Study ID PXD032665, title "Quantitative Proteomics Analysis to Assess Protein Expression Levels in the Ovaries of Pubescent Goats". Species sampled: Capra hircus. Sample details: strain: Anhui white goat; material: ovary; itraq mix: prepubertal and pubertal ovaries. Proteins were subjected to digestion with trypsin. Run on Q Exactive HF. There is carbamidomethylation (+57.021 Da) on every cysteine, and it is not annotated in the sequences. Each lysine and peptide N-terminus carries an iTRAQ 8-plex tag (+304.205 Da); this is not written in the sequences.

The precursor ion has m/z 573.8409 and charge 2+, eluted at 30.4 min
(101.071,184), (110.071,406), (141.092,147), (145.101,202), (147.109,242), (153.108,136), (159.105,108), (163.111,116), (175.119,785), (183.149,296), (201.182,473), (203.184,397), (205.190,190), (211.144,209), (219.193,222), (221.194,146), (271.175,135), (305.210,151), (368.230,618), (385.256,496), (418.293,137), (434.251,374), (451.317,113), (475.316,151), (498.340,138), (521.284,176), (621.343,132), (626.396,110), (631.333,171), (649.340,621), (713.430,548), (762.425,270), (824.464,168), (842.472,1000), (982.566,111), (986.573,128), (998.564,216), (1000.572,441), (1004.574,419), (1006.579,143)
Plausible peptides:
  ESQIPLR [0.98]
PTMs: only the fixed ones; Monoisotopic mass: 1145.6711 Da; Mass error: -3.4 ppm; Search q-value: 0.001; Source protein: Vacuolar protein sorting 13 homolog C (VPS13C, A0A452FH58); Location: 2019-2025; Precursor neutral mass: 1145.667 Da
Peak identities:
(101.071,184) [Q immonium], (110.071,406) [unassigned], (141.092,147) [unassigned], (145.101,202) [unassigned], (147.109,242) [unassigned], (153.108,136) [unassigned], (159.105,108) [unassigned], (163.111,116) [unassigned], (175.119,785) [y1], (183.149,296) [internal-IP-CO], (201.182,473) [unassigned], (203.184,397) [unassigned], (205.190,190) [unassigned], (211.144,209) [internal-IP], (219.193,222) [unassigned], (221.194,146) [unassigned], (271.175,135) [y2-NH3], (305.210,151) [cleaved tag], (368.230,618) [y3-NH3], (385.256,496) [y3], (418.293,137) [unassigned], (434.251,374) [b1], (451.317,113) [unassigned], (475.316,151) [unassigned], (498.340,138) [y4], (521.284,176) [b2], (621.343,132) [a3], (626.396,110) [y5], (631.333,171) [b3-H2O], (649.340,621) [b3], (713.430,548) [y6], (762.425,270) [b4], (824.464,168) [unassigned], (842.472,1000) [b5-NH3], (982.566,111) [unassigned], (986.573,128) [unassigned], (998.564,216) [unassigned], (1000.572,441) [unassigned], (1004.574,419) [unassigned], (1006.579,143) [unassigned]